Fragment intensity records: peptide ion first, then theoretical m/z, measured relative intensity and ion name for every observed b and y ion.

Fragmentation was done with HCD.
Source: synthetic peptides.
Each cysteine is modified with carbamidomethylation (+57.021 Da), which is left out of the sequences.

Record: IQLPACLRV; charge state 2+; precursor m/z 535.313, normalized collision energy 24
	118.086; 1 <y1>
	242.150; 96 <b2>
	274.187; 1 <y2>
	355.234; 42 <b3>
	358.200; 9 <y6(2+)>
	387.271; 1 <y3>
	414.742; 17 <y7(2+)>
	452.287; 1 <b4>
	476.773; 2 <b8(2+)>
	478.771; 5 <y8(2+)>
	523.324; 1 <b5>
	547.302; 1 <y4>
	618.339; 2 <y5>
	683.354; 1 <b6>
	715.392; 100 <y6>
	796.439; 1 <b7>
	828.476; 49 <y7>
	956.535; 2 <y8>

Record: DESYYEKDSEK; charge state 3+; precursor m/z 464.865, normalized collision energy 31
	147.113; 56 <y1>
	245.077; 45 <b2>
	303.658; 6 <y5(2+)>
	332.109; 3 <b3>
	363.187; 27 <y3>
	368.180; 10 <y6(2+)>
	449.711; 75 <y7(2+)>
	478.214; 26 <y4>
	531.243; 43 <y8(2+)>
	574.759; 100 <y9(2+)>
	606.309; 30 <y5>
	735.352; 49 <y6>
	898.415; 75 <y7>

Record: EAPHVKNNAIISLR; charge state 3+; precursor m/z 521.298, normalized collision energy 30
	175.119; 7 <y1>
	201.087; 6 <b2>
	244.663; 2 <y4(2+)>
	288.203; 2 <y2>
	298.140; 1 <b3>
	301.205; 1 <y5(2+)>
	375.235; 28 <y3>
	435.199; 2 <b4>
	445.728; 1 <b8(2+)>
	481.246; 5 <b9(2+)>
	488.319; 100 <y4>
	534.267; 3 <b5>
	537.788; 2 <b10(2+)>
	564.348; 8 <y10(2+)>
	594.330; 1 <b11(2+)>
	601.403; 56 <y5>
	632.878; 15 <y11(2+)>
	662.362; 1 <b6>
	672.440; 11 <y6>
	681.404; 24 <y12(2+)>
	776.405; 1 <b7>
	786.483; 5 <y7>
	890.448; 1 <b8>
	900.526; 4 <y8>
	961.485; 3 <b9>
	1028.621; 4 <y9>
	1074.569; 1 <b10>
	1127.690; 3 <y10>

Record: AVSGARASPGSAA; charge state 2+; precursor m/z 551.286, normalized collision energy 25
	161.092; 46 <y2>
	171.113; 58 <b2>
	248.124; 7 <y3>
	258.145; 11 <b3>
	305.146; 1 <y4>
	315.166; 1 <b4>
	350.690; 2 <b8(2+)>
	399.217; 2 <b9(2+)>
	402.198; 78 <y5>
	427.728; 7 <b10(2+)>
	466.233; 16 <y11(2+)>
	471.244; 55 <b11(2+)>
	489.230; 8 <y6>
	506.762; 56 <b12(2+)>
	515.767; 4 <y12(2+)>
	613.342; 9 <b7>
	700.374; 88 <b8>
	716.369; 5 <y8>
	787.406; 4 <y9>
	844.427; 16 <y10>
	854.448; 18 <b10>
	931.459; 100 <y11>
	941.480; 61 <b11>
	1012.517; 5 <b12>

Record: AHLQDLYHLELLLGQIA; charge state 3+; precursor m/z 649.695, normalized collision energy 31
	203.139; 20 <y2>
	209.103; 22 <b2>
	283.140; 1 <b5(2+)>
	322.187; 9 <b3>
	331.198; 1 <y3>
	388.219; 1 <y4>
	450.246; 2 <b4>
	489.743; 8 <b8(2+)>
	501.303; 1 <y5>
	546.285; 7 <b9(2+)>
	565.273; 2 <b5>
	610.807; 57 <b10(2+)>
	667.349; 100 <b11(2+)>
	678.357; 2 <b6>
	723.891; 45 <b12(2+)>
	780.433; 9 <b13(2+)>
	808.943; 6 <b14(2+)>
	841.420; 3 <b7>
	872.973; 3 <b15(2+)>
	978.479; 2 <b8>
	1091.563; 1 <b9>
	1220.606; 2 <b10>
	1333.690; 3 <b11>
	1446.774; 2 <b12>
	1559.858; 1 <b13>
	1616.880; 1 <b14>